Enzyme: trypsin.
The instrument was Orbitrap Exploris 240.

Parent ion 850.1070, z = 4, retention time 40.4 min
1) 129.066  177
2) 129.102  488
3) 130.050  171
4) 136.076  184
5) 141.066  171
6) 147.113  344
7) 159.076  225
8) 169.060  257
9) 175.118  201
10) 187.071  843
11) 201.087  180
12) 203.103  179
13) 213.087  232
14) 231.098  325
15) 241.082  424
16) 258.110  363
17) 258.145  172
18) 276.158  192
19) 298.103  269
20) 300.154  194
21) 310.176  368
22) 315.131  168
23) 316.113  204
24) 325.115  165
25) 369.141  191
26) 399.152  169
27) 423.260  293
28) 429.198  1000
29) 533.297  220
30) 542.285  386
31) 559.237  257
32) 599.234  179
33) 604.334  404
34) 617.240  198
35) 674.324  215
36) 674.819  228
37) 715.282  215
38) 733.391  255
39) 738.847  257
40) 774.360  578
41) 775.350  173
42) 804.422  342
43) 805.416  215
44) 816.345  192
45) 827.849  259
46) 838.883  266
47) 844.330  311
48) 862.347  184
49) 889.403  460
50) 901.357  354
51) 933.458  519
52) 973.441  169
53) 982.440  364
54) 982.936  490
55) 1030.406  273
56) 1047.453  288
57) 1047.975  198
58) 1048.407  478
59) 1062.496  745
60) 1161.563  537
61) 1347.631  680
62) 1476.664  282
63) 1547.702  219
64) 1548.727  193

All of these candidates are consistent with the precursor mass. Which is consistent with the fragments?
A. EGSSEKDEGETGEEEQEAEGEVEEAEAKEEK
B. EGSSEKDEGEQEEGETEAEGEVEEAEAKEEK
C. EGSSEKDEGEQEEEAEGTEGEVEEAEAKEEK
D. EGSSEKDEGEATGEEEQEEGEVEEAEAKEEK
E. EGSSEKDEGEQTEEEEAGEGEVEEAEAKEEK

Choice B, EGSSEKDEGEQEEGETEAEGEVEEAEAKEEK. Ion types: b and y; matched: 19 for A, 21 for B, 17 for C, 16 for D and 16 for E.

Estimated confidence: very high, 99%
Fragment assignments:
y1-18 129.102
y1 147.113
a2 159.076
b2-18 169.060
b2 187.071
internal EA 201.087
y3^2 203.103
internal ET-18 213.087
internal ET 231.098
internal EQ 258.110
y2-18 258.145
y2 276.158
internal EGE-18 298.103
internal GEQ 315.131
internal EGE 316.113
internal VEEA 429.198
y4 533.297
y5 604.334
y12^2 674.324
b7-18 715.282
y13^2 738.847
y14^2 774.360
y7 804.422
y15^2 838.883
b8-18 844.330
b8 862.347
y16^2 889.403
b9-18 901.357
y8 933.458
y18-18^2 973.441
y18^2 982.440
y18^2+i 982.936
b10-18 1030.406
b10 1048.407
y9 1062.496
y10 1161.563
y12 1347.631
y13 1476.664
y14 1547.702